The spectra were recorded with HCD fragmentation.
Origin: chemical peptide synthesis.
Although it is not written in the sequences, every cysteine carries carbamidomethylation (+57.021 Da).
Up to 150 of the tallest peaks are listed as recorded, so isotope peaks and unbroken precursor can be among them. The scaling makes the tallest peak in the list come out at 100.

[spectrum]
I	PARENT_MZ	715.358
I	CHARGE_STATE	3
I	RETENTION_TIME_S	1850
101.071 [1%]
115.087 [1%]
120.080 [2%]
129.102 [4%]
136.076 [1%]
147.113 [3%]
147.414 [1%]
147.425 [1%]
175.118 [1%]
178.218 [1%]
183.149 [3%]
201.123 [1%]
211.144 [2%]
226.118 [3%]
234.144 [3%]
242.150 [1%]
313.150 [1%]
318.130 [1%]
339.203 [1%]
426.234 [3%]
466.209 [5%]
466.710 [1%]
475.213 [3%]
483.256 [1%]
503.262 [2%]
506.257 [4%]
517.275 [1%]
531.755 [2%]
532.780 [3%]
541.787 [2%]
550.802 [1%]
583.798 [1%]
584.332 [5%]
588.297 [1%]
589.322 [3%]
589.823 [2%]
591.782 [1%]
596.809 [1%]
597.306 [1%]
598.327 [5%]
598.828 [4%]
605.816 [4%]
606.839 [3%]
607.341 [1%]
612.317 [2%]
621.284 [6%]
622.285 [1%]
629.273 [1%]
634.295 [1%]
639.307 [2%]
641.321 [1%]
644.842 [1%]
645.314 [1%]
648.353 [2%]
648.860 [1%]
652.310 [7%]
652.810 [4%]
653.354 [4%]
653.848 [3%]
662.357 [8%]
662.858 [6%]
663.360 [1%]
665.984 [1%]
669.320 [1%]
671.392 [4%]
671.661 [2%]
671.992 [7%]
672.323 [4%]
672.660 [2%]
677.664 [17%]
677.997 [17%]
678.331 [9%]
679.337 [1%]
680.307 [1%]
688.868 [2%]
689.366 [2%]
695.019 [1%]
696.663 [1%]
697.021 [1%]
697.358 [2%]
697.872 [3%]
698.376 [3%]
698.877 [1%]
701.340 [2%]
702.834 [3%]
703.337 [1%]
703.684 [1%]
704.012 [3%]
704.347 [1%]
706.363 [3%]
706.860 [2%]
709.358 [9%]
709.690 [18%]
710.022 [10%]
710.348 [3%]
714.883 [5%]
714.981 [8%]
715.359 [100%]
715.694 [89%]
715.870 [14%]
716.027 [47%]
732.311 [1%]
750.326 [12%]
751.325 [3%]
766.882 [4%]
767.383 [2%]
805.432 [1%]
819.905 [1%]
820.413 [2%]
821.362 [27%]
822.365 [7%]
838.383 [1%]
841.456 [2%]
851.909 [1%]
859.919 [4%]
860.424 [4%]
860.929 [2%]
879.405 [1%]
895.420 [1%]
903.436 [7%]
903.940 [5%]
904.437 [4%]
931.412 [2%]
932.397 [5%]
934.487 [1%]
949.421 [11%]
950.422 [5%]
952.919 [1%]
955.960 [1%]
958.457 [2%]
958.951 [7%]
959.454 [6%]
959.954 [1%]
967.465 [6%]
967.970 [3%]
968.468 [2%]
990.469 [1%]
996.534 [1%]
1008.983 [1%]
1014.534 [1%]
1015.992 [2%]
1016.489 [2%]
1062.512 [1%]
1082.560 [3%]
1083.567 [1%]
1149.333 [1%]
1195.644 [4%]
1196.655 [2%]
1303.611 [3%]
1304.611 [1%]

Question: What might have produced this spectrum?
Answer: LPQSWKTPGSLQAEDSNASK [99%]

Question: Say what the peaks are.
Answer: 147.11: y1 | 234.14: y2 | 506.26: y5 | 621.28: y6 | 750.33: y7 | 821.36: y8 | 949.42: y9 | 475.21: y9²⁺ | 1062.51: y10 | 531.76: y10²⁺ | 1303.61: y13 | 652.31: y13²⁺ | 702.83: y14²⁺ | 766.88: y15²⁺ | 859.92: y16²⁺ | 903.44: y17²⁺ | 967.47: y18²⁺ | 645.31: y18³⁺ | 1015.99: y19²⁺ | 677.66: y19³⁺ | 211.14: b2 | 339.20: b3 | 426.23: b4 | 612.32: b5 | 841.46: b7 | 1082.56: b10 | 541.79: b10²⁺ | 1195.64: b11 | 598.33: b11²⁺ | 662.36: b12²⁺ | 697.87: b13²⁺ | 819.91: b15²⁺ | 955.96: b18²⁺ | 129.10: y1-H2O | 732.31: y7-H2O | 931.41: y9-H2O | 932.40: y9-NH3 | 466.21: y9-H2O²⁺ | 958.46: y18-H2O²⁺ | 958.95: y18-NH3²⁺ | 532.78: b10-H2O²⁺ | 589.32: b11-H2O²⁺ | 653.35: b12-H2O²⁺ | 653.85: b12-NH3²⁺ | 688.87: b13-H2O²⁺ | 990.47: b19-H2O²⁺ | 183.15: a2 | 709.36: prec-H2O³⁺ | 715.36: prec³⁺ | 201.12: int. SL | 226.12: int. PQ | 242.15: int. LQ | 313.15: int. PQS | 483.26: int. PGSLQ | 503.26: int. SWKT | 101.07: imm. Q | 466.71: y9-H2O²⁺ iso1 | 589.82: b11-H2O²⁺ iso1 | 598.83: b11²⁺ iso1 | 622.29: y6 iso1 | 652.81: y13²⁺ iso1 | 662.86: b12²⁺ iso1 | 663.36: b12²⁺ iso2 | 678.00: y19³⁺ iso1 | 678.33: y19³⁺ iso2 | 689.37: b13-H2O²⁺ iso1 | 698.38: b13²⁺ iso1 | 698.88: b13²⁺ iso2 | 703.34: y14²⁺ iso1 | 709.69: prec-H2O³⁺ iso1 | 710.02: prec-H2O³⁺ iso2 | 715.69: prec³⁺ iso1 | 716.03: prec³⁺ iso2 | 751.33: y7 iso1 | 767.38: y15²⁺ iso1 | 820.41: b15²⁺ iso1 | 822.37: y8 iso1 | 860.42: y16²⁺ iso1 | 860.93: y16²⁺ iso2 | 903.94: y17²⁺ iso1 | 904.44: y17²⁺ iso2 | 950.42: y9 iso1 | 959.45: y18-NH3²⁺ iso1 | 959.95: y18-NH3²⁺ iso2 | 967.97: y18²⁺ iso1 | 968.47: y18²⁺ iso2 | 1016.49: y19²⁺ iso1 | 1083.57: b10 iso1 | 1196.66: b11 iso1 | 1304.61: y13 iso1